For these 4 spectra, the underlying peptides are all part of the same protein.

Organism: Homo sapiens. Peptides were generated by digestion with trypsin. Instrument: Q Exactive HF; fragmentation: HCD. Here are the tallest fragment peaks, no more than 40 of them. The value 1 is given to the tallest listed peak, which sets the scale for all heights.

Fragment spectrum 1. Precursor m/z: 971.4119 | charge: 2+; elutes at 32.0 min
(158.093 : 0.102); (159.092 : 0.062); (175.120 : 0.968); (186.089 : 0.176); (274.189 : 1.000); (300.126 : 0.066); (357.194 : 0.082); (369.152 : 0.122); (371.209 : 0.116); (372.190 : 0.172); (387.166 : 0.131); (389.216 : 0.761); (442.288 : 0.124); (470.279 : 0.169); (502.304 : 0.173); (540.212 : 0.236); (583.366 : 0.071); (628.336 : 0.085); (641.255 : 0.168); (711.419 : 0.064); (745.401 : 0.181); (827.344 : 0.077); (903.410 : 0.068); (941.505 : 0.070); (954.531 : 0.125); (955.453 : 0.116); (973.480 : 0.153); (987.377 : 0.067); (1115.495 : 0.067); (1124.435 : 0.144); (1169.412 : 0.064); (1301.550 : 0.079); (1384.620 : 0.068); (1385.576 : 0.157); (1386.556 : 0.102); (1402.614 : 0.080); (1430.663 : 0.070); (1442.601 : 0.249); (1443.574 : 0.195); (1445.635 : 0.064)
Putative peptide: NANSLGGGFHC(+57.02)WTC(+47.98)DVR
Confidence in the match: good
Identified fragments:
274.189  y2
175.120  y1
389.216  y3
540.212  y4
186.089  b2
372.190  y3-NH3
641.255  y5
1385.576  b13-NH3
1124.435  y8
387.166  b4
369.152  b4-H2O
371.209  y3-H2O
955.453  b10
158.093  a2
1402.614  b13
1301.550  b12
827.344  y6
1384.620  b13-H2O
987.377  y7
1115.495  b11
300.126  b3
159.092  immonium W

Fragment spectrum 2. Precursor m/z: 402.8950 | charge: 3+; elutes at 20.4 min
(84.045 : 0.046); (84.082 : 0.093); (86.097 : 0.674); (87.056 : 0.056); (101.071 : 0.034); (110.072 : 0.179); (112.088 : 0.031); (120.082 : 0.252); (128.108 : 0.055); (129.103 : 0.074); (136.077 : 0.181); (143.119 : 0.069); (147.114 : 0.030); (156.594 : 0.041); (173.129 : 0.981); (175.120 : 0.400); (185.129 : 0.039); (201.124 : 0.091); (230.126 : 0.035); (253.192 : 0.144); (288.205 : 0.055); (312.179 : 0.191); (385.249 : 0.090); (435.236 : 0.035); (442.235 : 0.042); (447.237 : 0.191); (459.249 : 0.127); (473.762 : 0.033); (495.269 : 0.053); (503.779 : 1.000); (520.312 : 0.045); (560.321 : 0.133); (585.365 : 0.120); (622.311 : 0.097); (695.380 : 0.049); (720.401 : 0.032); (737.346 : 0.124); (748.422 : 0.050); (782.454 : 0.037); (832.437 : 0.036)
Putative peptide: SIIK(+28.03)DYFHR
Confidence in the match: good
Identified fragments:
503.779  y7 2+
173.129  a2
86.097  immonium L/I
175.120  y1
120.082  immonium F
312.179  y2
447.237  y6 2+
136.077  immonium Y
110.072  immonium H
560.321  y8 2+
459.249  y3
737.346  y5
585.365  b5
622.311  y4
201.124  b2
385.249  internal-IK(+28.03)D
495.269  y7-NH3 2+
748.422  b6
156.594  y2 2+
230.126  y3 2+
112.088  immonium R-NH3

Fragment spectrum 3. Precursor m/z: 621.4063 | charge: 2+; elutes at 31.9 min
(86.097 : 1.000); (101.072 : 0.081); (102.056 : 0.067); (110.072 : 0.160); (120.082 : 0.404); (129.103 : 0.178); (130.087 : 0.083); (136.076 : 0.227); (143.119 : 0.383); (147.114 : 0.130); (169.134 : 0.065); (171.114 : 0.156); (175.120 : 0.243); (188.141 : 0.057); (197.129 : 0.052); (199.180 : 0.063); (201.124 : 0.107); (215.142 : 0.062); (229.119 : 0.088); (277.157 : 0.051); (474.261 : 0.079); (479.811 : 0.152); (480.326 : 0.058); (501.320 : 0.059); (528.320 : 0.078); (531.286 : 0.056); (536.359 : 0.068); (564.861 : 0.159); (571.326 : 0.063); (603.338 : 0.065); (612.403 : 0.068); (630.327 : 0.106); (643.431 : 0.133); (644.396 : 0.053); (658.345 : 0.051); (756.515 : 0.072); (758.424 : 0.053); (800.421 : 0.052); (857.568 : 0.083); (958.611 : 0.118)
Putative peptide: LGITTIK(+14.02)VNIR
Confidence in the match: good
Identified fragments:
86.097  immonium L/I
143.119  a2
175.120  y1
564.861  y10 2+
171.114  b2
479.811  y8 2+
643.431  y5
958.611  y8
857.568  y7
756.515  y6
536.359  y9 2+
612.403  p-H2O 2+
215.142  internal-IT
501.320  y4
197.129  internal-IT-H2O

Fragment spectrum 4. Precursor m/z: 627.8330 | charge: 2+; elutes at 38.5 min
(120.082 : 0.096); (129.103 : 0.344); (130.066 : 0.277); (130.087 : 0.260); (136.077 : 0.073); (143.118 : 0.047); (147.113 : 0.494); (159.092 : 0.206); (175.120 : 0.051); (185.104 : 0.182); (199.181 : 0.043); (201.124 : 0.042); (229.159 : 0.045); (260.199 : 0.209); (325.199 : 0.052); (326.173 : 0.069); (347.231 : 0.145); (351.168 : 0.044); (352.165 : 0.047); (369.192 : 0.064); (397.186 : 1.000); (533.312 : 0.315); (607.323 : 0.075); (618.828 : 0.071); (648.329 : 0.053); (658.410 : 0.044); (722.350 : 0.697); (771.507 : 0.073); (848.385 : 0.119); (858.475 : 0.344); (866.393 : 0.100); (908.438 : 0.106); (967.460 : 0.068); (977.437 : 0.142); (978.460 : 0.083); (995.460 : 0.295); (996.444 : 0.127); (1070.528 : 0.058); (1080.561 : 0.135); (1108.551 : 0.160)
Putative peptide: (+27.99)-RPDPIDWSLK
Confidence in the match: good
Identified fragments:
397.186  b3
722.350  b6
147.113  y1
129.103  y1-H2O
858.475  y7
533.312  y4
995.460  b8
130.087  y1-NH3
260.199  y2
159.092  immonium W
185.104  b1
1108.551  b9
347.231  y3
977.437  b8-H2O
908.438  b7
607.323  b5
618.828  p-H2O 2+
326.173  internal-DPI
369.192  a3
648.329  y5
201.124  internal-SL

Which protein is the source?
Glycine amidinotransferase, mitochondrial (GATM, P50440).

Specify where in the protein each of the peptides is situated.
RPDPIDWSLK (143-152), SIIKDYFHR (198-206), LGITTIKVNIR (386-396), NANSLGGGFHCWTCDVR (397-413).

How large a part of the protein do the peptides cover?
They cover 47 of 423 residues (11%).